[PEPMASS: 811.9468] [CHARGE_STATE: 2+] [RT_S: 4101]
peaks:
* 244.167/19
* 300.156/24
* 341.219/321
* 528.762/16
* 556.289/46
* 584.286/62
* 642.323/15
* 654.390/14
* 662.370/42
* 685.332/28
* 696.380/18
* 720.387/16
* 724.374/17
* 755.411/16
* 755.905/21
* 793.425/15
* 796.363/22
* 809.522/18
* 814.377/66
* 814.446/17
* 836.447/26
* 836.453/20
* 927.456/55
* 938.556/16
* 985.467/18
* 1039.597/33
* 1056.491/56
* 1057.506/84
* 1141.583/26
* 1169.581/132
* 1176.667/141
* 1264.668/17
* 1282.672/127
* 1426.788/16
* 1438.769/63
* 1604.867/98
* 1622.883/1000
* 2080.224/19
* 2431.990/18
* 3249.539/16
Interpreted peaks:
* 244.167 = y2 +PK
* 341.219 = y3 +P
* 809.522 = y7
* 938.556 = y8 +E
* 1039.597 = y9 +T
* 1176.667 = y10 +H
* 662.370 = y11++ +F
* 1438.769 = y12 +D
* 755.411 = y13++ +A
* 300.156 = b3 +LAD
* 584.286 = b5 +FH
* 685.332 = b6 +T
* 814.377 = b7 +E
* 927.456 = b8 +L
* 1056.491 = b9 +E
* 528.762 = b9++
* 1169.581 = b10 +L
* 1282.672 = b11 +L
* 796.363 = b7-H2O
* 1264.668 = b11-H2O
* 556.289 = a5
* 1622.883 = precursor
Candidate: LADFHTELELLPPK [0.99]
Modifications: none
Formula: C76H119N17O22
Monoisotopic mass: 1621.8716 Da
Share of listed intensity explained: 83%
Bond coverage: 12 of 13
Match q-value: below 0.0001
Measured neutral mass: 1621.879 Da
Order taken from the database: P13-K14

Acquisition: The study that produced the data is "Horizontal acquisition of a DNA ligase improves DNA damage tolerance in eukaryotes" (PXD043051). Organism of origin: Adineta vaga. Soluble protein extraction by Dounce lysis, dialysis, FASP tryptic digestion, nanoUHPLC (C18 25 cm) on timsTOF Pro (Bruker) nanoLC-MS/MS. The sample: material: whole animal soluble protein extract. Protease used: trypsin. Source instrument: timsTOF Pro.